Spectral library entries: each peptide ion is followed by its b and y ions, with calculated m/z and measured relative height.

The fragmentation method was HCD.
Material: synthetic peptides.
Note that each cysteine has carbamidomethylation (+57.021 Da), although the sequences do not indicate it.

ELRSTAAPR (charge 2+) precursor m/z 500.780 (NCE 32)
175.12 114 y1
258.15 14 y5^2+
272.17 50 y2
343.21 31 y3
379.72 21 y7^2+
399.24 27 b3
414.25 53 y4
436.26 999 y8^2+
515.29 48 y5
587.31 13 b5
602.33 137 y6
658.35 36 b6
729.39 174 b7
826.44 35 b8

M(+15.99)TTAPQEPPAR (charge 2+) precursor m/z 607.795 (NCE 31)
175.12 34 y1
249.09 299 b2
343.21 13 y3
350.14 66 b3
397.71 260 y7^2+
421.18 54 b4
433.23 27 y8^2+
440.26 409 y4
569.30 59 y5
697.36 38 y6
775.33 7 b7
794.42 999 y7
865.45 247 y8
966.50 280 y9
1067.55 41 y10

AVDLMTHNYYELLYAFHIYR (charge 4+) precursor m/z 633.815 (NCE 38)
171.11 507 b2
175.12 534 y1
286.14 376 b3
294.67 215 y4^2+
338.18 180 y2
368.20 121 y5^2+
399.22 52 b4
399.23 52 y9^3+
403.72 108 y6^2+
451.27 294 y3
485.25 170 y7^2+
588.33 438 y4
735.39 482 y5
806.43 731 y6
969.49 999 y7
1082.58 263 y8
1195.66 57 y9

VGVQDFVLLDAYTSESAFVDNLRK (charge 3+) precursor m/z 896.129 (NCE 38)
147.11 249 y1
157.10 437 b2
256.17 294 b3
303.21 121 y2
384.22 116 b4
416.30 128 y3
446.26 90 y7^2+
499.25 139 b5
530.34 999 y4
645.37 545 y5
646.32 223 b6
744.44 455 y6
858.47 84 b8
891.50 576 y7
962.54 341 y8
1049.57 546 y9
1178.62 217 y10
1265.64 491 y22^2+
1265.65 491 y11
1366.70 512 y12
1529.76 161 y13
1600.80 121 y14
1715.82 160 y15

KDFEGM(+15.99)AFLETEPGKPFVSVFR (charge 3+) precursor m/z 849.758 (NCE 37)
175.12 171 y1
244.13 73 b2
362.65 32 b6^2+
391.20 37 b3
508.29 73 y4
567.33 27 y10^2+
607.36 86 y5
724.30 39 b6
754.42 71 y6
795.33 94 b7
851.48 999 y7
942.40 105 b8
1036.59 79 y9
1055.49 54 b9
1133.65 426 y10
1184.53 30 b10
1262.69 50 y11
1363.74 56 y12
1492.78 42 y13